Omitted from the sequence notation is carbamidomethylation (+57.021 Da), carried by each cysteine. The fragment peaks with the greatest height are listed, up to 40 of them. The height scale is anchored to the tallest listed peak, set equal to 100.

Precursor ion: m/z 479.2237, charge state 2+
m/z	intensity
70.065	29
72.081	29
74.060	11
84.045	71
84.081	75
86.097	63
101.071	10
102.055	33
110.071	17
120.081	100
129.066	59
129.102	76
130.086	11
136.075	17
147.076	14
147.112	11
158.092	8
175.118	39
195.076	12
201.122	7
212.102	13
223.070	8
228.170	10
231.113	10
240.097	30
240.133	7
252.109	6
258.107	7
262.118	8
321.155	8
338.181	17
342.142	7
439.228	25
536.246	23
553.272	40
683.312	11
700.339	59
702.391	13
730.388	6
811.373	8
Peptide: EQFNTYR, probability 99%
PTMs: none
Monoisotopic mass: 956.4352 Da
Precursor mass error: -2.4 ppm
Share of listed intensity explained: 52%
Backbone bonds with an ion: 5 of 6
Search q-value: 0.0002
Organism: Mytilus edulis
Residues the ladder does not order: E1-Q2
Peak labels: 175.118 (y1 +R); 338.181 (y2 +Y); 439.228 (y3 +T); 553.272 (y4 +N); 700.339 (y5 +F); 258.107 (b2 +EQ); 158.092 (y1-NH3); 321.155 (y2-NH3); 536.246 (y4-NH3); 683.312 (y5-NH3); 811.373 (y6-NH3); 240.097 (b2-H2O); 102.055 (a1); 262.118 (int. FN); 74.060 (imm. T); 84.045 (imm. E-H2O); 101.071 (imm. Q); 120.081 (imm. F); 136.075 (imm. Y)

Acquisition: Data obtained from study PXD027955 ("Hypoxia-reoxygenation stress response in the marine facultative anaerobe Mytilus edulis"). Source organism: Mytilus edulis. Experimental condition: material: digestive gland mitochondria; extract: phosphoprotein enrichment; treatment: hypoxia-reoxygenation (10 min anoxia, 15 min reoxygenation). The peptides result from digestion with trypsin. For these measurements the instrument was Q Exactive.